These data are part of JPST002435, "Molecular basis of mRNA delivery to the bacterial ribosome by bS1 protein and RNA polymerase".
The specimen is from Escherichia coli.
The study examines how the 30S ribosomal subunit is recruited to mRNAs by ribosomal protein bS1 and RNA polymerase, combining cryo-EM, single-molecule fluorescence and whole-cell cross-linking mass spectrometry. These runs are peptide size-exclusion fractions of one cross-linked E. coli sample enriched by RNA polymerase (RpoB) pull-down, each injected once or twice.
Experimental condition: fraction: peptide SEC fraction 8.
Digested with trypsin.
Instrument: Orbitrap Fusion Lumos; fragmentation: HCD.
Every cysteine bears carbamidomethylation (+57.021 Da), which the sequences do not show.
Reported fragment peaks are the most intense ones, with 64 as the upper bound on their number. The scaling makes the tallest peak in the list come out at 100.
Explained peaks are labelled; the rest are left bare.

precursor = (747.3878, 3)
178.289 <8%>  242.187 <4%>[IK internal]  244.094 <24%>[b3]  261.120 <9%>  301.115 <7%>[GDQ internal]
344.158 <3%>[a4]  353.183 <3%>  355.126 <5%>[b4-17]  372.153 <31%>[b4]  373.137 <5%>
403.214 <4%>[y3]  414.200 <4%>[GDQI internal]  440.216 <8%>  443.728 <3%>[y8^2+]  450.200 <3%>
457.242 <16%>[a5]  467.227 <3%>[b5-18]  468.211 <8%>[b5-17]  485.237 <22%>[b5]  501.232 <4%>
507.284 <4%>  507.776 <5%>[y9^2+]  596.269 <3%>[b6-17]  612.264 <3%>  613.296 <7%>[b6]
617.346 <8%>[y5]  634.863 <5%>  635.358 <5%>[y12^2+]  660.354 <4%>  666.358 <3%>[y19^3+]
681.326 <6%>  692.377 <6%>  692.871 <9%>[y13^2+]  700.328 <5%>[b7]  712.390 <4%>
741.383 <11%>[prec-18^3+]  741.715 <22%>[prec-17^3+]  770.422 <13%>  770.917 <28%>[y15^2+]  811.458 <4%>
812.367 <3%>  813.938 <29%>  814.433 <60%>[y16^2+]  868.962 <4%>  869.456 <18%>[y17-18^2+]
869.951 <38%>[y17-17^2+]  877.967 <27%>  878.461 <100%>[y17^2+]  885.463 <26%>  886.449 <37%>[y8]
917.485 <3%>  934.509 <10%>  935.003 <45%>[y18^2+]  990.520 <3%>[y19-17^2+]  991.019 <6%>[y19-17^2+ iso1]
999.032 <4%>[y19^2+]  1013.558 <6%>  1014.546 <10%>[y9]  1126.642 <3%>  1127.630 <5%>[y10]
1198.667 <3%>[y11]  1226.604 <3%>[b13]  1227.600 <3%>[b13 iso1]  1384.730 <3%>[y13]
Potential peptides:
  AGDQIQSGVDAAIKPGN[Deamidated]TLPMR (95%)
Mods: deamidation on N17; Calculated monoisotopic mass: 2239.1267 Da; Mass error: +6.6 ppm; Cleavages seen: 13 of 21; Protein's organism: Escherichia coli; Measured neutral mass: 2239.142 Da; Order not fixed by the main ion series: A1-D3, G8-V9, P15-N17, T18-L19, P20-R22